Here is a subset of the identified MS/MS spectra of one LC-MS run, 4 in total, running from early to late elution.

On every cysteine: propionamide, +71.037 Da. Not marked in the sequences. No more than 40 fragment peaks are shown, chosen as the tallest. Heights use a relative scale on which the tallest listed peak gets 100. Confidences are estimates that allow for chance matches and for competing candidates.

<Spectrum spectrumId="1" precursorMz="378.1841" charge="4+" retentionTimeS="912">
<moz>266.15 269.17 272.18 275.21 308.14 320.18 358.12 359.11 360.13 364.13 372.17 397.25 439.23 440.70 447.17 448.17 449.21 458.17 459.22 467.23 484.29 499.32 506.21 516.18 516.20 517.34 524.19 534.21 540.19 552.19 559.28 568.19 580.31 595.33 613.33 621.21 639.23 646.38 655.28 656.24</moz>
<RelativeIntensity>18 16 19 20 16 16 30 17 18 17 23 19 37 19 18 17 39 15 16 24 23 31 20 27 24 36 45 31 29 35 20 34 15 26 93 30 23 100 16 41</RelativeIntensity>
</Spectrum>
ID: QEHCSQLESHLK (confidence 0.90)
Peak annotations: y3 (397.25) | y4 (484.29) | y5 (613.33) | b5 (656.24) | b4-NH3 (552.19) | b5-NH3 (639.23) | int(LESH) (467.23)

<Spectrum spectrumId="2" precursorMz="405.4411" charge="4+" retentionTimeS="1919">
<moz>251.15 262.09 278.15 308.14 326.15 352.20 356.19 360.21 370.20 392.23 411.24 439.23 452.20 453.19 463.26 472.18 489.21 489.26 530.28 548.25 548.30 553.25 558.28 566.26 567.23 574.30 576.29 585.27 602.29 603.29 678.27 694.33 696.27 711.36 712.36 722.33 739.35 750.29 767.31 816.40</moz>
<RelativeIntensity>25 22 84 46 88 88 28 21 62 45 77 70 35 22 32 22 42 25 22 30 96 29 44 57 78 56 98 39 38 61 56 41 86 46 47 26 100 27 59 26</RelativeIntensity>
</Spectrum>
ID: YSTHLHLAEDCMK (confidence 0.99)
Peak annotations: y2 (278.15) | y3 (452.20) | y4 (567.23) | y5 (696.27) | y6 (767.31) | b4 (489.21) | b5 (602.29) | b6 (739.35) | a5 (574.30) | a6 (711.36) | int(STH) (326.15) | int(THL) (352.20) | int(STHL) (439.23) | int(THLH) (489.26)

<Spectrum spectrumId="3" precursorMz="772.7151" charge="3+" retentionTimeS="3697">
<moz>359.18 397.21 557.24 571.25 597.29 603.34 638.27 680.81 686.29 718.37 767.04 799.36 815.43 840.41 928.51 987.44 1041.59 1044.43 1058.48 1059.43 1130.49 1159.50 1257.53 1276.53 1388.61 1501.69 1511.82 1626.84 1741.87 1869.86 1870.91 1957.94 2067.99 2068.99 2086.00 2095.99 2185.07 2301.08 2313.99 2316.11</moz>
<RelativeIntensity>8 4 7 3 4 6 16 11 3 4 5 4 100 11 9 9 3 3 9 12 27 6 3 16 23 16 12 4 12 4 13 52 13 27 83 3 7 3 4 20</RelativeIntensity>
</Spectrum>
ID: MVQSEDDARQDIIPDVEISR (confidence 0.99)
Peak annotations: y5 (603.34) | y6 (718.37) | y7 (815.43) | y8 (928.51) | y9 (1041.59) | y13 (1511.82) | y14 (1626.84) | y15 (1741.87) | y16 (1870.91) | y17 (1957.94) | y18 (2086.00) | y19 (2185.07) | b3 (359.18) | b11 2+ (638.27) | b12 (1388.61) | b13 (1501.69) | y18-H2O (2067.99) | y18-NH3 (2068.99) | b5-H2O (557.24) | b11-H2O (1257.53) | precursor (2316.11)

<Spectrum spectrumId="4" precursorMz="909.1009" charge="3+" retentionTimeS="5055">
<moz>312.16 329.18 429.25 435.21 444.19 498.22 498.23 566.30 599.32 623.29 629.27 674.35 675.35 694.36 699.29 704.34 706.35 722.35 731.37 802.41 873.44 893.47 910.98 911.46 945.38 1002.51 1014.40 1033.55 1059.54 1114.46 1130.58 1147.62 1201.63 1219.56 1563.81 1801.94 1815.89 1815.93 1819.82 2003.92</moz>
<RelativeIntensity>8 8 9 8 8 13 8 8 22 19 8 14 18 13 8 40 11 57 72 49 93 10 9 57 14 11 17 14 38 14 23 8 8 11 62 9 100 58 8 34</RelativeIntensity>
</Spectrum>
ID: FICTSVPVDADMCAASVAAGGAEELR (confidence 0.90)
Peak annotations: y6 (674.35) | y7 (731.37) | y8 (802.41) | y9 (873.44) | y11 (1059.54) | y12 (1130.58) | y13 (1201.63) | y20 (2003.92) | b3 (435.21) | b5 (623.29) | b6 (722.35) | b11 (1219.56) | y5-H2O (599.32) | b6-H2O (704.34) | a6 (694.36) | int(PVD) (312.16) | int(AASV) (329.18)

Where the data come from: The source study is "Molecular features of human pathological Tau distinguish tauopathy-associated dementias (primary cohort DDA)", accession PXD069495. The sample is from Homo sapiens. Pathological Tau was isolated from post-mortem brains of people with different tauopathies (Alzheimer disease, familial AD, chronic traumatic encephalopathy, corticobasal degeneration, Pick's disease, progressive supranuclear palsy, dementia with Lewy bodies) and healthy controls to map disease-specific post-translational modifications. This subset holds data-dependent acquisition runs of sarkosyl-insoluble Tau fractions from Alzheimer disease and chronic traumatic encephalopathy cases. Conditions of this sample: material: cerebral cortex; clinical group: Alzheimer disease; extract: sarkosyl-insoluble fraction. The digesting enzyme was trypsin. Spectrometer: timsTOF Pro.